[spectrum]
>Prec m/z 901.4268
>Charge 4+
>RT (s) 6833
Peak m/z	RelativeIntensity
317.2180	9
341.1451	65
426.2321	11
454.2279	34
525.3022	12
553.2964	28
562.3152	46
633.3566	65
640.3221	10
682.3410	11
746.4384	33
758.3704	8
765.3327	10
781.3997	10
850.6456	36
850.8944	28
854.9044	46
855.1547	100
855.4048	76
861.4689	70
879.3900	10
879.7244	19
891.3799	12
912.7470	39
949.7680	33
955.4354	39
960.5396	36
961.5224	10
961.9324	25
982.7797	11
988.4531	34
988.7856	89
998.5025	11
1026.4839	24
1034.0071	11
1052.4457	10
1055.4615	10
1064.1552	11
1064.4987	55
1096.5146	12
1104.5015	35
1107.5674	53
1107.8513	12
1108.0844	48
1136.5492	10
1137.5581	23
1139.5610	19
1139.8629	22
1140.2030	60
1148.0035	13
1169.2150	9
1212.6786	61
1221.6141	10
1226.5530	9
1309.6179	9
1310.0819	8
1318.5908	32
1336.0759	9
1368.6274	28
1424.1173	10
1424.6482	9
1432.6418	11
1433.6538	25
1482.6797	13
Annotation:
m/z 317.2180: y3
m/z 341.1451: int PEN
m/z 454.2279: int PENL
m/z 553.2964: y11-H2O^2
m/z 562.3152: y6
m/z 633.3566: y7
m/z 640.3221: b6
m/z 682.3410: int PENLVE
m/z 746.4384: y8
m/z 854.9044: y31^4
m/z 855.1547: y31^4 M+1
m/z 855.4048: y31^4 M+2
m/z 861.4689: y9
m/z 879.3900: y24^3
m/z 879.7244: y24^3 M+1
m/z 955.4354: y26^3
m/z 960.5396: y10
m/z 961.9324: y17^2
m/z 988.4531: y27^3
m/z 988.7856: y27^3 M+1
m/z 1064.1552: y29^3
m/z 1064.4987: b19^2
m/z 1104.5015: y20^2
m/z 1136.5492: b11-NH3
m/z 1148.0035: b20^2
m/z 1310.0819: y24-NH3^2
m/z 1318.5908: y24^2
m/z 1424.1173: y26-NH3^2
m/z 1432.6418: y26^2
Peptide: VSPENLVEVGEEIVADHYFEGQYVDIAGTSIGK + a calcium ion in place of two protons (+37.947 Da) (site open)
P(correct): 40%
Precursor neutral mass: 3601.678 Da

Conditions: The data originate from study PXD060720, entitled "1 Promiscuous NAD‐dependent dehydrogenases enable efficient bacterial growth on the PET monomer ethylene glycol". In terms of species, the sample is from Paracoccus denitrificans SD1. The sample: material: cells. Enzymatic digestion was performed using trypsin. MS instrument: Orbitrap Exploris 480 | fragmentation: HCD.